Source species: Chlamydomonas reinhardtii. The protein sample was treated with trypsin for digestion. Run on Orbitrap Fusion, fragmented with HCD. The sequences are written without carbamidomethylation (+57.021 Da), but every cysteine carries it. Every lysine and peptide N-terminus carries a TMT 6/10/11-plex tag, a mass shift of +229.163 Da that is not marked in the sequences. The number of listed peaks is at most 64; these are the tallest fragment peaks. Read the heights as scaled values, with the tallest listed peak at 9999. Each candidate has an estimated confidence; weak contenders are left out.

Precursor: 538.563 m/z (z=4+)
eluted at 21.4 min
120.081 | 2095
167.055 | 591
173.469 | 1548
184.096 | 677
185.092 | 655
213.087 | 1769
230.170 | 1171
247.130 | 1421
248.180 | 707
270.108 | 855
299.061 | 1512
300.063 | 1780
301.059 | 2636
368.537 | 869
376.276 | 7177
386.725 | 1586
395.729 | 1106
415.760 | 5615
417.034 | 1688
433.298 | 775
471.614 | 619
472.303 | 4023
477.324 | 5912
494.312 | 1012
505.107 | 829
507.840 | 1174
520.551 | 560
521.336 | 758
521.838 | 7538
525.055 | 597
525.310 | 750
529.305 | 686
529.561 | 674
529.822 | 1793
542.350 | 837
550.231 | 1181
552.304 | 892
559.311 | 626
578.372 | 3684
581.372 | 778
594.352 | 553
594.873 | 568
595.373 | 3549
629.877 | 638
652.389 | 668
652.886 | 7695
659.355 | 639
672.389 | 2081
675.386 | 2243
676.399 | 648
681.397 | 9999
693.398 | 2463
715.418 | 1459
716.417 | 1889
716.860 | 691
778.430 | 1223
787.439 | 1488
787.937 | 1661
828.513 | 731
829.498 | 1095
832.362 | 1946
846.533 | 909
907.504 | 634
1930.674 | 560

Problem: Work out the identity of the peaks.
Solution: 376.28 y1 +K | 477.32 y2 +T | 578.37 y3 +T | 693.40 y4 +D | 395.73 y5²⁺ +P | 415.76 b3²⁺ +KQD | 472.30 b4²⁺ +I | 521.84 b5²⁺ +V | 595.37 b6²⁺ +F | 652.89 b7²⁺ +N[Deamidated] | 681.40 b8²⁺ +G | 787.44 b10²⁺ +PD | 675.39 y4-H2O | 386.73 y5-H2O²⁺ | 672.39 b8-H2O²⁺ | 778.43 b10-H2O²⁺ | 185.09 PD-CO internal | 213.09 PD internal | 270.11 N[Deamidated]GP internal | 120.08 immonium F | 230.17 tag ion | 787.94 b10²⁺ M+1

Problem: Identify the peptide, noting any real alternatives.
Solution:
1. KQDIVFN[Deamidated]GPDTTK (confident, 98%)

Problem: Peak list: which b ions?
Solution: b3, b4, b5, b6, b7, b8 and b10.

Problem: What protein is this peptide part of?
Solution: 4Fe-4S ferredoxin-type domain-containing protein (CHLRE_03g204450v5, A0A2K3DZ46), residues 688 to 700.

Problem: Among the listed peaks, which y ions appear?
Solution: y1, y2, y3, y4 and y5.

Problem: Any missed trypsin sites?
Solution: n = 1; after K1.